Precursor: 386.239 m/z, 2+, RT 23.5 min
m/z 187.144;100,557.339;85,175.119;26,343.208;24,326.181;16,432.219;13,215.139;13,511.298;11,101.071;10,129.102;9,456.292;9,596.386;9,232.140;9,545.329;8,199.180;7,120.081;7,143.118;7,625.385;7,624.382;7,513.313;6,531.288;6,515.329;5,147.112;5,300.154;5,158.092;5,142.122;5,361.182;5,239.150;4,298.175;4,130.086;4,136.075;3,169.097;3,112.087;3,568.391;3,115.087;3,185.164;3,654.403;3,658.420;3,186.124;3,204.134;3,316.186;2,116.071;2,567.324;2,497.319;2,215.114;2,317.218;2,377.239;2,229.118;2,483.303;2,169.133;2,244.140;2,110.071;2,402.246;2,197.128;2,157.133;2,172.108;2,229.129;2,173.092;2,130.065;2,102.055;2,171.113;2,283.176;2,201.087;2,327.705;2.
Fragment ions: 112.09 -> imm(R-NH3); 158.09 -> y(1)-NH3; 169.10 -> PA internal; 175.12 -> y(1); 187.14 -> a(2); 197.13 -> b(2)-H2O; 215.14 -> b(2); 229.13 -> y(2)-NH3; 298.18 -> b(3)-H2O; 316.19 -> b(3); 326.18 -> y(3)-NH3; 343.21 -> y(3); 456.29 -> y(4); 557.34 -> y(5)
Peptide: TITIPAR
How sure: 0.90
Mods: none
Calculated mass: 770.4650 Da
Termini: one end was not made by the enzyme
Order taken from the database: T1-I2, P5-A6

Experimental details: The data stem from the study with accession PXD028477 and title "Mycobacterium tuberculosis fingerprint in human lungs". The study covers Homo sapiens and Mycobacterium tuberculosis H37Rv. Conditions of this sample: material: exhaled breath condensate; extract: total protein, trypsin digest. Proteins were subjected to digestion with trypsin. The peptides were measured on Q Exactive HF-X.